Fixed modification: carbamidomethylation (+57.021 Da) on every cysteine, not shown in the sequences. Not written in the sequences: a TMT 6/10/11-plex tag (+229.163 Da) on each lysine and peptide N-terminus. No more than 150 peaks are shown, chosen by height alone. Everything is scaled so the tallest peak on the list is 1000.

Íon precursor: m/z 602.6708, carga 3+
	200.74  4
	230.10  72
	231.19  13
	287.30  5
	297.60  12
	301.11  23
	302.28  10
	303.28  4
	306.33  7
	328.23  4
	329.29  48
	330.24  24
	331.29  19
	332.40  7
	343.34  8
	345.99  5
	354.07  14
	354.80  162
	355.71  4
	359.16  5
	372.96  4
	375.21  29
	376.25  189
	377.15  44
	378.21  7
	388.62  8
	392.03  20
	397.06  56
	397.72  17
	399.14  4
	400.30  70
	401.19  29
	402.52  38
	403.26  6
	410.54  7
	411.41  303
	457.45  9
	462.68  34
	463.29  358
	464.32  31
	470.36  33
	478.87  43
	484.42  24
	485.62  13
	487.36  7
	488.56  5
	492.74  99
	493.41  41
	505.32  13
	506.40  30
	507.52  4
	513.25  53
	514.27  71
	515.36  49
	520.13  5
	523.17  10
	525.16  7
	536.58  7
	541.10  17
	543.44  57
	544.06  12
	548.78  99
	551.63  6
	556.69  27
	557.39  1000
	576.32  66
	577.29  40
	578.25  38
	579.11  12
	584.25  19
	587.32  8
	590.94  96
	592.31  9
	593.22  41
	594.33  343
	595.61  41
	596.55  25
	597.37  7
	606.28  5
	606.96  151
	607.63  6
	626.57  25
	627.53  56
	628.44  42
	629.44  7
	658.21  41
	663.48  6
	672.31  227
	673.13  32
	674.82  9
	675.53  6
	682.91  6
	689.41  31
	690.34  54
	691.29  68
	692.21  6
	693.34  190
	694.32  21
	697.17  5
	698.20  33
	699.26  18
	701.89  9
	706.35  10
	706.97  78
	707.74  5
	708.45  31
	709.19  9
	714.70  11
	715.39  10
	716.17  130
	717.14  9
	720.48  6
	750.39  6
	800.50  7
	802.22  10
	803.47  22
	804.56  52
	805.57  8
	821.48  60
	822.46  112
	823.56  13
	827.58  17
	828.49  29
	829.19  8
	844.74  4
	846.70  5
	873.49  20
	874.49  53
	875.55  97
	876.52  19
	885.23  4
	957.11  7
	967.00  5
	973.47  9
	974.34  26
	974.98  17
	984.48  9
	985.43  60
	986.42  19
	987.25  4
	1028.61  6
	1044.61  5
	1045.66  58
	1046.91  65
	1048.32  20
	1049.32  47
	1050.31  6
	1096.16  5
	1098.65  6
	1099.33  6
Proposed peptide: LNHNLYEVMSK, 99%
Formula: C75[13C]8H134N18[15N]2O22S
Precursor mass error: -0.3 ppm
Share of listed intensity explained: 58%
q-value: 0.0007
Neutral mass: 1804.991 Da
Residues the ladder does not order: L1-N4, V8-M9
Fragment ions:
b4(2+)	354.80
y1	376.25
y1+i	377.15
b5(2+)	411.41
y2	463.29
y2+i	464.32
b6(2+)	492.74
b7-NH3(2+) or b7-H2O(2+)	548.78
b7(2+)	557.39
y3 or b3	594.33
y8(2+) or b8(2+)	606.96
b9(2+)	672.31
b4-H2O	690.34
y4	693.34
y4+i	694.32
b4	708.45
b10(2+)	716.17
b5-H2O	803.47
b5	821.48
y5	822.46
y5+i	823.56
y6	985.43
y6+i	986.42

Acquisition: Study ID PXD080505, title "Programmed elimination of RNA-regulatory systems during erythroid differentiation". The study's record names Homo sapiens and Mus musculus. Sample conditions: material: sorted blood reticulocytes; method: TMT multiplexed, SPS-MS3 with FAIMS; fraction: BPRP fraction 02. Digestion: trypsin. Precursor fragmentation: CID. Expect fragment mass errors of up to 0.5 m/z.